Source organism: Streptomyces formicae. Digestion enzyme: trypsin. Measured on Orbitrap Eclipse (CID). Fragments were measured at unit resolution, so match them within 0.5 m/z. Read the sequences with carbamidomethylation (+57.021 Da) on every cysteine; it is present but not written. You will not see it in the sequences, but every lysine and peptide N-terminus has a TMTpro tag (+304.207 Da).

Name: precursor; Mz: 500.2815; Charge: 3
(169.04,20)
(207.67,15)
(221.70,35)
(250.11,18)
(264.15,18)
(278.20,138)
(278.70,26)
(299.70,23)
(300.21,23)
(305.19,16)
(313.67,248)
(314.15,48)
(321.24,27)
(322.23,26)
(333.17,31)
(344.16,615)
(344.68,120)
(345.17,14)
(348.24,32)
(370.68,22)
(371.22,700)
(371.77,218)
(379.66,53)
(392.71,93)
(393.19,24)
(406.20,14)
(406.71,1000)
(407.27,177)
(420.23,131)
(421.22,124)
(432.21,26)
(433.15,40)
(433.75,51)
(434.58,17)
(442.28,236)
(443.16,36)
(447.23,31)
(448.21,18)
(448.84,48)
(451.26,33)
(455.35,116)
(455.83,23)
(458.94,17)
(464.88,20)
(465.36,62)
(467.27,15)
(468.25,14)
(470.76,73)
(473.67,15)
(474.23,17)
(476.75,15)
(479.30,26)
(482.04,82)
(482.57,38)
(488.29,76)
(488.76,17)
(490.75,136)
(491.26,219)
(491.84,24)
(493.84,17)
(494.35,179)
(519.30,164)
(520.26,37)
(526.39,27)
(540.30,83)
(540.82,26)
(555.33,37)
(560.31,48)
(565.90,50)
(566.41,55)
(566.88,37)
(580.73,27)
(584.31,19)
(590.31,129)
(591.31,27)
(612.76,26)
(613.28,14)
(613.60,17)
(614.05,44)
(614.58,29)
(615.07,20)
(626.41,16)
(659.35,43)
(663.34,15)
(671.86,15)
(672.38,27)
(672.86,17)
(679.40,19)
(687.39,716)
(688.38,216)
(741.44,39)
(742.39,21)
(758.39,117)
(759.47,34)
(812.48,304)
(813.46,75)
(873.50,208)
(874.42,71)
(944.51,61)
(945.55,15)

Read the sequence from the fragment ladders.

Precursor at m/z 500.2815 and 3+, hence neutral mass 1497.823 Da.

Reading from the C-terminal end, the y series starts at water plus a proton (19.018):
y? 333.17: +314.15 = maybe Q + W; order not shown
y? 420.23: +87.06 = S
y? 519.30: +99.07 = V
y? 590.31: +71.01 = A
y? 687.39: +97.08 = P
y? 758.39: +71.00 = A
y? 873.50: +115.11 = D
y? 944.51: +71.01 = A
The whole peptide (MH+) lies 554.32 above the last y ion, matching maybe H + L/I, or S + Y, after taking off the terminal +304.21; order not shown

From a start of one proton (1.007), the b ions read from the N-terminal end:
b1 442.28: +441.27 = H with the terminal +304.21
b2 555.33: +113.05 = L/I
b? 741.44: +186.11 = maybe W, or A + D, or E + G, or S + V; order not shown
b? 812.48: +71.04 = A

These steps get as far as HLADAPAVS<314.15>, leaving the gaps open. Leu and Ile weigh the same, so both are written L.

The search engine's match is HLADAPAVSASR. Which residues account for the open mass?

ASR accounts for the 314.15 gap (calc. 314.170).
Its calculated mass is 1497.822 Da, and the precursor gives 1497.823.

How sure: firm, 99%
Fragment assignments:
278.20,b(2)²⁺
313.67,b(3)²⁺
333.17,y(3)
344.16,y(7)²⁺
371.22,b(4)²⁺
406.71,b(5)²⁺
420.23,y(4)
442.28,b(1)
443.16,b(1) M+1
455.35,b(6)²⁺
482.04,b(7)-H2O²⁺
491.26,b(7)²⁺
494.35,prec-H2O³⁺
519.30,y(5)
540.30,b(8)²⁺
555.33,b(2)
590.31,y(6)
591.31,y(6) M+1
687.39,y(7)
688.38,y(7) M+1
741.44,b(4)
742.39,b(4) M+1
758.39,y(8)
759.47,y(8) M+1
812.48,b(5)
813.46,b(5) M+1
873.50,y(9)
874.42,y(9) M+1
944.51,y(10)
945.55,y(10) M+1